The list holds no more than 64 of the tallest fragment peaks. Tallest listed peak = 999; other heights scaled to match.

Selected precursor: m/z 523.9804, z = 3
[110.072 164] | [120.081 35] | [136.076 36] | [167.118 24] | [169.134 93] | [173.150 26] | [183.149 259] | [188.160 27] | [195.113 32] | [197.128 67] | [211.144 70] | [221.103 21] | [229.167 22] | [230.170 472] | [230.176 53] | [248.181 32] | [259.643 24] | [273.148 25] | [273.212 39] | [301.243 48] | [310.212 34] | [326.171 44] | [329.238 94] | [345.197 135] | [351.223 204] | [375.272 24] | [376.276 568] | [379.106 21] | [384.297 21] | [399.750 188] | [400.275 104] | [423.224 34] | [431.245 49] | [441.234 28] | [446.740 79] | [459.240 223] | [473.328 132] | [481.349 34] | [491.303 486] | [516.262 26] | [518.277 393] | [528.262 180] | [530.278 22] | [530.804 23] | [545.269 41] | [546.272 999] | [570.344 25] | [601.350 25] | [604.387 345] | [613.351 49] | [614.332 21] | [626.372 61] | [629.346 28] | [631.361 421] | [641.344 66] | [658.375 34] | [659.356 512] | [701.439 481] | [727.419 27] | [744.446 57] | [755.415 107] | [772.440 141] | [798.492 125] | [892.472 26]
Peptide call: [TMT6plex]-DNSILPPLDK[TMT6plex] (confident)
Modifications: a TMT 6/10/11-plex tag on the N-terminus and a TMT 6/10/11-plex tag on K10; Error: +0.9 ppm; Intensity explained: 80%; Backbone bonds with an ion: 9 of 9; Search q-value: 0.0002; Protein's organism: Homo sapiens; Observed mass: 1568.919 Da; Order not fixed by the main ion series: none
Fragment matches: b3 = 546.272, y1 = 376.276, b4 = 659.356, y2 = 491.303, y4 = 701.439, whole tag = 230.170, a4 = 631.361, a3 = 518.277, y3 = 604.387, int(LP-CO) = 183.149, b2 = 459.240, y4++ = 351.223, y5++ = 399.750, b3-H2O = 528.262, b5 = 772.440, b1 = 345.197, y5 = 798.492, b5-NH3 = 755.415, int(LP) = 211.144, b4-H2O = 641.344, a5 = 744.446, a2 = 431.245, int(PLD) = 326.171, int(PPLD) = 423.224, int(PP) = 195.113, b2-H2O = 441.234, int(PP-CO) = 167.118

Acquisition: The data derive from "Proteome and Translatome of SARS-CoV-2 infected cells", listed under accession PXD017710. The sample material stems from Homo sapiens. Sample conditions: run type: fraction series; material: cells; fraction: 4. Digestion enzyme: trypsin. MS/MS on Q Exactive HF, fragmentation by HCD.